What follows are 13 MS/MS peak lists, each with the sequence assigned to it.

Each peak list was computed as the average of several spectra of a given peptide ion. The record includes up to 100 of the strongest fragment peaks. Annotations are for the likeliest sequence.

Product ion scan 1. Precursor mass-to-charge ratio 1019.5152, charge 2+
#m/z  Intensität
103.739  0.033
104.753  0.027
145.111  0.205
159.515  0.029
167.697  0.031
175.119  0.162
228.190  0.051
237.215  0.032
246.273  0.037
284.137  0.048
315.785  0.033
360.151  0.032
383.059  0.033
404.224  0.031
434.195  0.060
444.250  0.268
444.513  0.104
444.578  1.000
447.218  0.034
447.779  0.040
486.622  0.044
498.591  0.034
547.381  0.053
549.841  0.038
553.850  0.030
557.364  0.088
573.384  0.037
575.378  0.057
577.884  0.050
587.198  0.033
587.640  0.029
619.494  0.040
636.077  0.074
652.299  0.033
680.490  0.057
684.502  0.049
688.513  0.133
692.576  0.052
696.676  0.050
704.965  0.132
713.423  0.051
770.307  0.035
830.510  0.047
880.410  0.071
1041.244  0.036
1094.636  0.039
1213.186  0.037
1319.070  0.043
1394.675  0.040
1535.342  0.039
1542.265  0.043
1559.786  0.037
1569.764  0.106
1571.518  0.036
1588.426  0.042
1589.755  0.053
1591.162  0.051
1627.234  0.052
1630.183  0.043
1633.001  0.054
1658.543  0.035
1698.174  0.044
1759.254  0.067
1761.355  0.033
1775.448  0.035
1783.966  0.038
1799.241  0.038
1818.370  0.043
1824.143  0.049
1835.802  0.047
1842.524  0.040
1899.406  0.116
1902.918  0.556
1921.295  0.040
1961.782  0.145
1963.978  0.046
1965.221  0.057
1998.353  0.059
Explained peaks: {"y1": 175.12, "y4": 434.20, "y7": 880.41, "b3": 575.38, "b6": 830.51, "y3-NH3": 360.15, "b3-H2O": 557.36, "a3": 547.38, "cleaved tag": 145.11}
Possible identities: {"[+144.1021]-ASK[+144.1021]PTGPSGSPWYGSDR": 0.90}
Mods: an iTRAQ 4-plex tag on the N-terminus and an iTRAQ 4-plex tag on K3; Backbone bonds with an ion: 5 of 16

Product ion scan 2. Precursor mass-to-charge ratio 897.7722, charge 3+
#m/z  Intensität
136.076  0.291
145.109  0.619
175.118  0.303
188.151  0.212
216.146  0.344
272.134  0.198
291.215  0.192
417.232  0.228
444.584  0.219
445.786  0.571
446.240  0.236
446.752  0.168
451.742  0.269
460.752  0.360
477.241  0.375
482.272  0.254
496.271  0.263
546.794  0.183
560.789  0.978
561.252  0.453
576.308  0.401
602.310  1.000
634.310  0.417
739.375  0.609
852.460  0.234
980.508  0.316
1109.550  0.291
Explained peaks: {"y1": 175.12, "y4": 477.24, "y5": 576.31, "y6": 739.38, "y7": 852.46, "y9": 980.51, "y10": 1109.55, "b1": 216.15, "b3": 446.24, "b4": 561.25, "b5++": 417.23, "b6++": 460.75, "b7++": 496.27, "b8++": 560.79, "b9++": 634.31, "y2-NH3": 272.13, "b6-H2O++": 451.74, "a1": 188.15, "imm Y": 136.08, "cleaved tag": 145.11}
Possible identities: {"[+144.1021]-ATEDK[+144.1021]SAEM[+15.9949]VTDEGAIYVTSNR": 0.99}
Mods: an iTRAQ 4-plex tag on the N-terminus, an iTRAQ 4-plex tag on K5 and oxidation on M9; Backbone bonds with an ion: 15 of 21; Protein: Photosystem II stability/assembly factor HCF136, chloroplastic (HCF136, O82660); Taxon: Arabidopsis thaliana

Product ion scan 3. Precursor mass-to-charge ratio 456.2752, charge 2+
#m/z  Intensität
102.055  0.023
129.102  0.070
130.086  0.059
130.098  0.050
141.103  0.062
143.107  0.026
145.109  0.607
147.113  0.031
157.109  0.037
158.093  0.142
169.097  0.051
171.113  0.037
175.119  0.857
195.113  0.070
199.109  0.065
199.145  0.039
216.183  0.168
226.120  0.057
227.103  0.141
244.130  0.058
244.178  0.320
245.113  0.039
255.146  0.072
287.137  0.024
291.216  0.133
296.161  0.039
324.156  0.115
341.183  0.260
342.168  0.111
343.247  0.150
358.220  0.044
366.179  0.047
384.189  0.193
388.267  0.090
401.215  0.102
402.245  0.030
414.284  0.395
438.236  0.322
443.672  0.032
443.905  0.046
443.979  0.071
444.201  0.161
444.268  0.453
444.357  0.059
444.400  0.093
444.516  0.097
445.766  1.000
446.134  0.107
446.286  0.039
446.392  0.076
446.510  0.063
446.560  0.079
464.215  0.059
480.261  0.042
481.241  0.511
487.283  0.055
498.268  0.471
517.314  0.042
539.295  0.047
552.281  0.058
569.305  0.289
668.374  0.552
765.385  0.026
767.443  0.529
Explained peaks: {"y1": 175.12, "y3": 401.22, "y4": 498.27, "y5": 569.31, "y6": 668.37, "b1": 244.18, "b2": 343.25, "b3": 414.28, "y1-H2O": 157.11, "y1-NH3": 158.09, "y2-NH3": 287.14, "y3-NH3": 384.19, "y4-H2O": 480.26, "y4-NH3": 481.24, "y5-NH3": 552.28, "a1": 216.18, "internal-AP-CO": 141.10, "internal-AP": 169.10, "internal-VA": 171.11, "internal-PP": 195.11, "internal-PE-CO": 199.11, "internal-PE": 227.10, "internal-PPE": 324.16, "imm E": 102.06, "cleaved tag": 145.11}
Possible identities: {"[+144.1021]-VVAPPER": 0.99}
Mods: an iTRAQ 4-plex tag on the N-terminus; Backbone bonds with an ion: 5 of 6

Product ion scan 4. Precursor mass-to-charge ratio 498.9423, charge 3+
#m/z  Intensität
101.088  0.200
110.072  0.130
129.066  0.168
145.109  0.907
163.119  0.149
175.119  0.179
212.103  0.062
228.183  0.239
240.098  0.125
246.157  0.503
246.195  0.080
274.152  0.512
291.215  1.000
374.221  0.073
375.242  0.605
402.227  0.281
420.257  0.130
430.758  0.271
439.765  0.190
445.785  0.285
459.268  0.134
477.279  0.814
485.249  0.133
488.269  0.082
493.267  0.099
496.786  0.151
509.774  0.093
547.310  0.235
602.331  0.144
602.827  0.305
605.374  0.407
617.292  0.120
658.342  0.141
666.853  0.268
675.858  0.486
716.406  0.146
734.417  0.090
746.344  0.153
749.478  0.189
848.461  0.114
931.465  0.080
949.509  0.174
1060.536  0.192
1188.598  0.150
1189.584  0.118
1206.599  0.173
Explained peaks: {"y1": 291.22, "y2": 420.26, "y3": 477.28, "y4": 749.48, "y4++": 375.24, "y5++": 439.77, "y6++": 496.79, "y7++": 547.31, "b1": 274.15, "b5": 746.34, "b6++": 509.77, "y3-H2O": 459.27, "y5-H2O++": 430.76, "y6-NH3++": 488.27, "y8-H2O++": 602.33, "b3-H2O": 485.25, "a1": 246.16, "a2": 374.22, "precursor-NH3+++": 493.27, "cleaved tag": 145.11}
Possible identities: {"[+144.1021]-EQTNEK[+144.1021]GEK[+144.1021]": 0.99}
Mods: an iTRAQ 4-plex tag on the N-terminus, an iTRAQ 4-plex tag on K6 and an iTRAQ 4-plex tag on K9; Backbone bonds with an ion: 8 of 8; Protein: Ferredoxin--NADP reductase, leaf isozyme 1, chloroplastic (LFNR1, Q9FKW6); Taxon: Arabidopsis thaliana

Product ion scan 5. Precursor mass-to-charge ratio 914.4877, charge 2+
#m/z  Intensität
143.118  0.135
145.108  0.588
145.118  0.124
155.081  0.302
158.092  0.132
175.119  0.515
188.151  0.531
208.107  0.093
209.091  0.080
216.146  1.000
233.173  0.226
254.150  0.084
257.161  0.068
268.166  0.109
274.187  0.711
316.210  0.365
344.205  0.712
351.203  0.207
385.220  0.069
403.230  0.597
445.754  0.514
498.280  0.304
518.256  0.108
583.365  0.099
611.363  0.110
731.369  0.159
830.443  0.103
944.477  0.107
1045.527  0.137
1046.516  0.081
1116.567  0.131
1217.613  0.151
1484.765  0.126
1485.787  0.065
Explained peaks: {"y1": 175.12, "y2": 274.19, "y3": 403.23, "y4": 518.26, "y6": 731.37, "y7": 830.44, "y8": 944.48, "y9": 1045.53, "y10": 1116.57, "y11": 1217.61, "y14": 1484.77, "b1": 216.15, "b2": 344.21, "b4": 498.28, "b5": 611.36, "y1-NH3": 158.09, "y2-NH3": 257.16, "y3-H2O": 385.22, "a1": 188.15, "a2": 316.21, "a5": 583.37, "internal-PG": 155.08, "internal-PGL": 268.17, "cleaved tag": 145.11, "y9 iso1": 1046.52, "y14 iso1": 1485.79}
Possible identities: {"[+144.1021]-AQPGLTATNVNVDEVR": 0.99}
Mods: an iTRAQ 4-plex tag on the N-terminus; Backbone bonds with an ion: 13 of 15

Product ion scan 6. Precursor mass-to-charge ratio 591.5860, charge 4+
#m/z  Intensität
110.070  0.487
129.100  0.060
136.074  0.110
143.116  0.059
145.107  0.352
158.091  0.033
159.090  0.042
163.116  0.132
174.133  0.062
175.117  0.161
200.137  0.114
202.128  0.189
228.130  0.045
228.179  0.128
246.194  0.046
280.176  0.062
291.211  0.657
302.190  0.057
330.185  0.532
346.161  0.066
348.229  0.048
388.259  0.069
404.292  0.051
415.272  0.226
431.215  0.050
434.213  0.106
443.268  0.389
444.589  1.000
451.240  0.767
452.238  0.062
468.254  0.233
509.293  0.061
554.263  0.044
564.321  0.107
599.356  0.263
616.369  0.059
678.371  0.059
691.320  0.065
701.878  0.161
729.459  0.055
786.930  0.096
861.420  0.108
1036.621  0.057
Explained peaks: {"y1": 291.21, "y2": 451.24, "y3": 564.32, "b1": 202.13, "b2": 330.19, "b3": 443.27, "b5": 599.36, "b12++": 701.88, "b12+++": 468.25, "b14++": 786.93, "y2-NH3": 434.21, "a1": 174.13, "a2": 302.19, "a3": 415.27, "internal-LN-CO": 200.14, "internal-LN": 228.13, "imm H": 110.07, "cleaved tag": 145.11, "y2 iso1": 452.24}
Possible identities: {"[+144.1021]-GQIVGIHQRPGDLGLNIC[+57.0215]K[+144.1021]": 0.99}
Mods: an iTRAQ 4-plex tag on the N-terminus, carbamidomethylation on C18 and an iTRAQ 4-plex tag on K19; Backbone bonds with an ion: 9 of 18; Protein: Putative elongation factor TypA-like SVR3, chloroplastic (SVR3, F4K410); Taxon: Arabidopsis thaliana

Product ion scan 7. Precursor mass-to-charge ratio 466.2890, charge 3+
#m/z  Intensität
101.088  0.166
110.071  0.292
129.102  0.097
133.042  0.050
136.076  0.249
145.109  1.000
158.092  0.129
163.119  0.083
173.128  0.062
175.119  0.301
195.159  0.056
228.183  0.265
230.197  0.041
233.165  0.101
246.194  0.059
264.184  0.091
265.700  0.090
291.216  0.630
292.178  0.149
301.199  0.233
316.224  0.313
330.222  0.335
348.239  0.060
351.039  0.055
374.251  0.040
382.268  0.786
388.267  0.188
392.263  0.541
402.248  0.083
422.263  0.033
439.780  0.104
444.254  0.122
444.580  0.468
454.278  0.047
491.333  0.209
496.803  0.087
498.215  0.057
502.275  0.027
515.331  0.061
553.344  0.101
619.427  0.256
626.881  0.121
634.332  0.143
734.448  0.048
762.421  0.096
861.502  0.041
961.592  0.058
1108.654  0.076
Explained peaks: {"y1": 291.22, "y2": 392.26, "y3": 491.33, "y4++": 382.27, "y5++": 439.78, "y6++": 496.80, "y7++": 553.34, "b1": 292.18, "b4": 634.33, "y2-H2O": 374.25, "b3-NH3": 502.28, "a1": 264.18, "cleaved tag": 145.11}
Possible identities: {"[+144.1021]-FLNDK[+144.1021]VTK[+144.1021]": 0.99}
Mods: an iTRAQ 4-plex tag on the N-terminus, an iTRAQ 4-plex tag on K5 and an iTRAQ 4-plex tag on K8; Backbone bonds with an ion: 7 of 7

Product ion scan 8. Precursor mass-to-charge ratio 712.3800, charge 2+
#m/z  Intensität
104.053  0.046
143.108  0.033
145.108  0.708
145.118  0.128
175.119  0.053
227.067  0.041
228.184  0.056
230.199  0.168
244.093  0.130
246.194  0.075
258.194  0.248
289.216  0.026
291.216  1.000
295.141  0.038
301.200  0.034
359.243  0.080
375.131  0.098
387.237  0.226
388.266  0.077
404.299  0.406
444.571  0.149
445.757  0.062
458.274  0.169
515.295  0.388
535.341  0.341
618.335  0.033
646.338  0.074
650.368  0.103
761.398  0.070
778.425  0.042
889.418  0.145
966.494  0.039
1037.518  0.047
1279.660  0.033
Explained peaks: {"y1": 291.22, "y2": 404.30, "y3": 535.34, "y4": 650.37, "y5": 778.43, "y7": 966.49, "y8": 1037.52, "b1": 258.19, "b2": 387.24, "b3": 458.27, "b4": 515.30, "b5": 646.34, "b7": 889.42, "y5-NH3": 761.40, "a1": 230.20, "a2": 359.24, "a5": 618.34, "internal-QD": 244.09, "internal-MQD": 375.13, "imm M": 104.05, "cleaved tag": 145.11}
Possible identities: {"[+144.1021]-LEAGMQDMLK[+144.1021]": 0.99}
Mods: an iTRAQ 4-plex tag on the N-terminus and an iTRAQ 4-plex tag on K10; Backbone bonds with an ion: 9 of 9; Protein: Peptidyl-prolyl cis-trans isomerase CYP38, chloroplastic (CYP38, Q9SSA5); Taxon: Arabidopsis thaliana

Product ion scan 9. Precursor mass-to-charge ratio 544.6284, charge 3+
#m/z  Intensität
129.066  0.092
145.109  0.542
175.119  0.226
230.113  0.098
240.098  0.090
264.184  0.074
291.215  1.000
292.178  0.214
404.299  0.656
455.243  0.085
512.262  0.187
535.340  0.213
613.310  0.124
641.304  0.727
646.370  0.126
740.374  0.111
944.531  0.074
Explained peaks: {"y1": 291.22, "y2": 404.30, "y3": 535.34, "b1": 292.18, "b2": 455.24, "b3": 512.26, "b4": 641.30, "b5": 740.37, "y4-NH3": 646.37, "a1": 264.18, "a4": 613.31, "internal-TQ": 230.11, "cleaved tag": 145.11}
Possible identities: {"[+144.1021]-FYGEVTQQMLK[+144.1021]": 0.99}
Mods: an iTRAQ 4-plex tag on the N-terminus and an iTRAQ 4-plex tag on K11; Backbone bonds with an ion: 8 of 10; Protein: Phosphoribulokinase, chloroplastic (At1g32060, P25697); Taxon: Arabidopsis thaliana

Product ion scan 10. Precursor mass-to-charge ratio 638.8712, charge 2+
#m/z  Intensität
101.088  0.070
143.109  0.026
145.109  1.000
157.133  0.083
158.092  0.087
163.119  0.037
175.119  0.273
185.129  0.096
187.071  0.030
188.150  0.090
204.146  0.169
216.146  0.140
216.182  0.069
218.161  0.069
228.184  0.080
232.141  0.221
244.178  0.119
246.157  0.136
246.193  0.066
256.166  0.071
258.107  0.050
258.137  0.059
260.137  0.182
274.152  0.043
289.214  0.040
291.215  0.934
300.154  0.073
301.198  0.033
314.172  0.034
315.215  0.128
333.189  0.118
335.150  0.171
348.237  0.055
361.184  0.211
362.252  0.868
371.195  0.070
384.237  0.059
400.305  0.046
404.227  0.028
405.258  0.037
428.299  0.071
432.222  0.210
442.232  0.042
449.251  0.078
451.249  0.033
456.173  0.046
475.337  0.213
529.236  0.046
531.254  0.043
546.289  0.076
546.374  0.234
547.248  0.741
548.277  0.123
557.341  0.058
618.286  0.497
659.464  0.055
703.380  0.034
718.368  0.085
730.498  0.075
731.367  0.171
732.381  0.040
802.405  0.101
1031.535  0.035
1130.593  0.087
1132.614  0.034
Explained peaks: {"y1": 291.22, "y2": 362.25, "y3": 475.34, "y4": 546.37, "y5": 659.46, "y6": 730.50, "b1": 232.14, "b2": 361.18, "b3": 432.22, "b4": 547.25, "b5": 618.29, "b6": 731.37, "b7": 802.41, "b4-H2O": 529.24, "a1": 204.15, "a2": 333.19, "a3": 404.23, "a6": 703.38, "internal-AL-CO": 157.13, "internal-AL": 185.13, "internal-AD": 187.07, "internal-ALA": 256.17, "internal-ADA": 258.11, "internal-DAL": 300.15, "internal-ADAL": 371.20, "cleaved tag": 145.11, "b6 iso1": 732.38}
Possible identities: {"[+144.1021]-SEADALAIAK[+144.1021]": 0.99}
Mods: an iTRAQ 4-plex tag on the N-terminus and an iTRAQ 4-plex tag on K10; Backbone bonds with an ion: 9 of 9; Protein: Carbamoyl phosphate synthase arginine-specific large chain, chloroplastic (CARB, Q42601); Taxon: Arabidopsis thaliana

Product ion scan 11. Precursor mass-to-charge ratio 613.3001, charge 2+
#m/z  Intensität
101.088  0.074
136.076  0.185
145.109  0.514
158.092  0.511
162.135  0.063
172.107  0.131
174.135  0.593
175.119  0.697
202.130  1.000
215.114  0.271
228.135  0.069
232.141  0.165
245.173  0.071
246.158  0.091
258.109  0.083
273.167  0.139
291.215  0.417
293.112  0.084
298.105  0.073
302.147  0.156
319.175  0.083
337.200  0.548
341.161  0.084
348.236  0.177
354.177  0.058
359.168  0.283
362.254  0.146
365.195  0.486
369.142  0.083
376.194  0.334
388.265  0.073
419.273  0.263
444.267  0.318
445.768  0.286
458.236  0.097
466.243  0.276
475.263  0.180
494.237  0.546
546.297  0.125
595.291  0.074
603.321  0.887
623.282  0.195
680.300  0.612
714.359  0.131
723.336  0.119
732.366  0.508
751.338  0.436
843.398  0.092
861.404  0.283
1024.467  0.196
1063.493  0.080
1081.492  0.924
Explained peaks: {"y1": 175.12, "y2": 232.14, "y3": 319.18, "y4": 376.19, "y5": 475.26, "y6": 546.30, "y7": 603.32, "y8": 732.37, "y9": 861.40, "y10": 1024.47, "b1": 202.13, "b2": 365.20, "b3": 494.24, "b4": 623.28, "b5": 680.30, "b6": 751.34, "y1-NH3": 158.09, "y2-NH3": 215.11, "y3-NH3": 302.15, "y4-NH3": 359.17, "y5-NH3": 458.24, "y8-H2O": 714.36, "y9-H2O": 843.40, "a1": 174.14, "a2": 337.20, "a3": 466.24, "a4": 595.29, "a6": 723.34, "internal-GAV": 228.14, "internal-EGA": 258.11, "internal-YE": 293.11, "imm Y": 136.08, "cleaved tag": 145.11}
Possible identities: {"[+144.1021]-GYEEGAVGSGR": 0.99}
Mods: an iTRAQ 4-plex tag on the N-terminus; Backbone bonds with an ion: 10 of 10; Protein: Outer envelope protein 80, chloroplastic (OEP80, Q9C5J8); Taxon: Arabidopsis thaliana

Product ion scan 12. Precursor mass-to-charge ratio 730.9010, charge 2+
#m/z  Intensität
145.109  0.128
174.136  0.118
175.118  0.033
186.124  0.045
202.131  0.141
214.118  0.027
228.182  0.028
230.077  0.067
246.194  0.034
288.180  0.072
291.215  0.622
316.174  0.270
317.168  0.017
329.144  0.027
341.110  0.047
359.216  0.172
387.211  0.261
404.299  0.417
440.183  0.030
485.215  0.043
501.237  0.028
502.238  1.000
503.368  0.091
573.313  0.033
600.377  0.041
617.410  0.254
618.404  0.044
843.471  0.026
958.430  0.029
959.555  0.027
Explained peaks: {"y1": 291.22, "y2": 404.30, "y3": 503.37, "y4": 617.41, "y7": 959.56, "y9++": 573.31, "b1": 202.13, "b2": 316.17, "b3": 387.21, "b4": 502.24, "b8": 958.43, "y6-NH3": 843.47, "b4-NH3": 485.22, "a1": 174.14, "a2": 288.18, "a3": 359.22, "internal-NV-CO": 186.12, "internal-NV": 214.12, "internal-N[+0.9840]N": 230.08, "internal-N[+0.9840]NV": 329.14, "cleaved tag": 145.11, "y4 iso1": 618.40}
Possible identities: {"[+144.1021]-GNADVQN[+0.9840]NVLK[+144.1021]": 0.85, "[+144.1021]-GNADVQNN[+0.9840]VLK[+144.1021]": 0.05, "[+144.1021]-GNADVQ[+0.9840]NNVLK[+144.1021]": 0.05}
Localization is not certain.
Mods: an iTRAQ 4-plex tag on the N-terminus, deamidation on N7 and an iTRAQ 4-plex tag on K11; Backbone bonds with an ion: 8 of 10; Protein: Glycine dehydrogenase (decarboxylating) 1, mitochondrial (GLDP1, Q94B78); Taxon: Arabidopsis thaliana

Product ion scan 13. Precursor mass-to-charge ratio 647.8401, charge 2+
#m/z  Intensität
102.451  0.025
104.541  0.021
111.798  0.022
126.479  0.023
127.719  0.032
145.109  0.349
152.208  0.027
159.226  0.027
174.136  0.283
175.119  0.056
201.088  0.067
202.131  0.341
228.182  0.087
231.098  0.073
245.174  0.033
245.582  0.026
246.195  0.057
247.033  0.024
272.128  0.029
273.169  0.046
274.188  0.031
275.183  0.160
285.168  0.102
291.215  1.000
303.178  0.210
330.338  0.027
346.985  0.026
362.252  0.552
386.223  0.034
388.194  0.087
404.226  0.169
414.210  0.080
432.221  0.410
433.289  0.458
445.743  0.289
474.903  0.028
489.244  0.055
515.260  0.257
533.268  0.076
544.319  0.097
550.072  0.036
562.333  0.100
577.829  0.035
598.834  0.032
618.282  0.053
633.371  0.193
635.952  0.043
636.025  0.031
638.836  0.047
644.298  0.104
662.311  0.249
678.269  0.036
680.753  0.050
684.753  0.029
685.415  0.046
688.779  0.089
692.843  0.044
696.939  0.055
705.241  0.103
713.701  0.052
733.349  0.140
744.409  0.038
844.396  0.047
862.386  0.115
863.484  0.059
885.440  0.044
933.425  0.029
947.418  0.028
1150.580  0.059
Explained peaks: {"y1": 291.22, "y2": 362.25, "y3": 433.29, "y4": 562.33, "y5": 633.37, "b1": 202.13, "b2": 303.18, "b3": 432.22, "b4": 533.27, "b5": 662.31, "b6": 733.35, "b7": 862.39, "b8": 933.43, "y1-NH3": 274.19, "y4-H2O": 544.32, "b2-H2O": 285.17, "b3-H2O": 414.21, "b4-H2O": 515.26, "b5-H2O": 644.30, "a1": 174.14, "a2": 275.18, "a3": 404.23, "precursor-H2O++": 638.84, "internal-EA": 201.09, "internal-TE": 231.10, "internal-AEA": 272.13, "cleaved tag": 145.11}
Possible identities: {"[+144.1021]-GTETEAEAAK[+144.1021]": 0.99}
Mods: an iTRAQ 4-plex tag on the N-terminus and an iTRAQ 4-plex tag on K10; Backbone bonds with an ion: 9 of 9; Protein: Arginine biosynthesis bifunctional protein ArgJ, chloroplastic (At2g37500, Q9ZUR7); Taxon: Arabidopsis thaliana

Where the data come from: Sample: Arabidopsis thaliana. The spectra were recorded with HCD fragmentation.